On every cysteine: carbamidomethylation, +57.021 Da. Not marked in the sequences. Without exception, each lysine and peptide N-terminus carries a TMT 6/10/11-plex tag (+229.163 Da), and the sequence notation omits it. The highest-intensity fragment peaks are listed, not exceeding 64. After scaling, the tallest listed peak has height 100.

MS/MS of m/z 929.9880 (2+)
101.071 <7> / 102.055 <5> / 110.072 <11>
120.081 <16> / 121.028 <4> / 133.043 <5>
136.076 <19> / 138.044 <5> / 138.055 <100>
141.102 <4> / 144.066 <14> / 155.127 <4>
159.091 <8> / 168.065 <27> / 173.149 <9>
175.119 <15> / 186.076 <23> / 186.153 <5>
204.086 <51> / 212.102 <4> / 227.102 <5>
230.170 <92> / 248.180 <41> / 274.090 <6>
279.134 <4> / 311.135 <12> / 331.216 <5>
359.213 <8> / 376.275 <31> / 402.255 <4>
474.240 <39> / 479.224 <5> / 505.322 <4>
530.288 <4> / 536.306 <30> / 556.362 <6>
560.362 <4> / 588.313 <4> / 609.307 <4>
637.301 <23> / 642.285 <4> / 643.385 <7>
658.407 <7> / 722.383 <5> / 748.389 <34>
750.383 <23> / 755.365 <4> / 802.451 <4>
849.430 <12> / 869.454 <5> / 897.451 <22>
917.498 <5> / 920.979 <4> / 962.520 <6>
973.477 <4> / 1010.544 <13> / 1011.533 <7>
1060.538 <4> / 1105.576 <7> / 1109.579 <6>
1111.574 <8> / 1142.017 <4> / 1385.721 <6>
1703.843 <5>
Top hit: EN(+0.98)YLFLTPDCK
Estimated probability: 0.99
Mods: deamidation on N2 | Formula: C79[13C]8H133N15[15N]2O25S | Mass error: +1.4 ppm | Matched intensity: 48% | Bond coverage: 9 of 10 | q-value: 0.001 | Precursor neutral mass: 1857.961 Da | Order not shown by the fragments: P8-D9
Annotated peaks: 376.275 [y1] | 536.306 [y2] | 748.389 [y4] | 849.430 [y5] | 962.520 [y6] | 1109.579 [y7] | 1385.721 [y9] | 359.213 [b1] | 474.240 [b2] | 637.301 [b3] | 750.383 [b4] | 897.451 [b5] | 1010.544 [b6] | 1111.574 [b7] | 331.216 [a1] | 609.307 [a3] | 869.454 [a5] | 920.979 [prec-18^2] | 102.055 [immonium E] | 120.081 [immonium F] | 133.043 [immonium C(cam)] | 136.076 [immonium Y] | 230.170 [whole tag]

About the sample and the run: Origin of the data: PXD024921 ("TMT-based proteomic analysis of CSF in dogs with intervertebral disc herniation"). Taxonomy: Canis lupus familiaris. CSF proteins (35 µg) reduced, alkylated, acetone-precipitated, trypsin-digested, TMT 10-plex labelled with pooled internal standard (131); nano-LC on 50 cm PepMap C18, 120 min gradient, Q Exactive Plus positive DDA Top8. The sample: material: cerebrospinal fluid; multiplexed groups: intervertebral disc herniation and healthy control, with pooled internal standard. Digest: trypsin. For these measurements the instrument was Q Exactive Plus.